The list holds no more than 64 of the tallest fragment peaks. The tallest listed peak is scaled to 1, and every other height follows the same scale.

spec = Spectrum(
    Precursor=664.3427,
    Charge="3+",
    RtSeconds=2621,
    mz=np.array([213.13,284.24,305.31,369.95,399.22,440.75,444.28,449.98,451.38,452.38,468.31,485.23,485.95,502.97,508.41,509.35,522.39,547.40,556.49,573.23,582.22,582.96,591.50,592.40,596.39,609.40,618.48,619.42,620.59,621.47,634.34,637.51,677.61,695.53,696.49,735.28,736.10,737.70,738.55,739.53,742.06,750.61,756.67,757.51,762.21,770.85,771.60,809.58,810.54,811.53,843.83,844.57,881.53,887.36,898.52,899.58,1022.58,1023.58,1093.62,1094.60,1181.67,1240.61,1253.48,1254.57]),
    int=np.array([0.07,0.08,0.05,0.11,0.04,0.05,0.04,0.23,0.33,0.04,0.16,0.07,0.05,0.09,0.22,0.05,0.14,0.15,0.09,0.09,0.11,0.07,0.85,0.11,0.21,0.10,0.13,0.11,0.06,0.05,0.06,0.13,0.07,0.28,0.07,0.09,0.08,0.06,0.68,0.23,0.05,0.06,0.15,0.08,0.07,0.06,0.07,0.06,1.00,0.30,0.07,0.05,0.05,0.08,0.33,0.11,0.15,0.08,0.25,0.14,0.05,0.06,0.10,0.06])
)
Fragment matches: no ion series assigned
What it could be: none found

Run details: Organism: Rattus rattus. Experimental condition: material: INS-1E insulinoma cells; strain: INS-1E. Digestion: trypsin. Fragment spectra were generated by CID and measured on LTQ Orbitrap Velos. Low-resolution MS/MS; allow 0.5 m/z on fragment masses.